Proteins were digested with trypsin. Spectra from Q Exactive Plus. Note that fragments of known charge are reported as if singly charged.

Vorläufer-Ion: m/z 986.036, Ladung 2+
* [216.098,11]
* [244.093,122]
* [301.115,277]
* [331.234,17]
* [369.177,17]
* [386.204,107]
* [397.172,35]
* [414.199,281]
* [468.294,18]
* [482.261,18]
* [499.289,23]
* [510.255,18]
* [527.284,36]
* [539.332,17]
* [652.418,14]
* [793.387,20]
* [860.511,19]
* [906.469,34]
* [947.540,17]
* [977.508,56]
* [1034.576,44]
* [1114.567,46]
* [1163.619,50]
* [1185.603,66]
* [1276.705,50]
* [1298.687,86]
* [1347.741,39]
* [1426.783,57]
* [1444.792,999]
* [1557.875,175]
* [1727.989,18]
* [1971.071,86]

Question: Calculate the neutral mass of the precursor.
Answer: 1970.057 Da, found by subtracting 1.00728 from the m/z and multiplying the difference by 2.

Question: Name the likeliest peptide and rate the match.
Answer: NEGIIPALESSHALAHALK
Confidence: 0.99

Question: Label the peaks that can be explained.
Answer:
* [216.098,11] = a2
* [244.093,122] = b2
* [301.115,277] = b3
* [331.234,17] = y3
* [369.177,17] = ?
* [386.204,107] = a4
* [397.172,35] = b4-NH3
* [414.199,281] = b4
* [468.294,18] = y4
* [482.261,18] = ?
* [499.289,23] = a5
* [510.255,18] = b5-NH3
* [527.284,36] = b5
* [539.332,17] = y5
* [652.418,14] = y6
* [793.387,20] = ?
* [860.511,19] = y8
* [906.469,34] = ?
* [947.540,17] = y9
* [977.508,56] = ?
* [1034.576,44] = y10
* [1114.567,46] = ?
* [1163.619,50] = y11
* [1185.603,66] = ?
* [1276.705,50] = y12
* [1298.687,86] = ?
* [1347.741,39] = y13
* [1426.783,57] = y14-H2O
* [1444.792,999] = y14
* [1557.875,175] = y15
* [1727.989,18] = y17
* [1971.071,86] = prec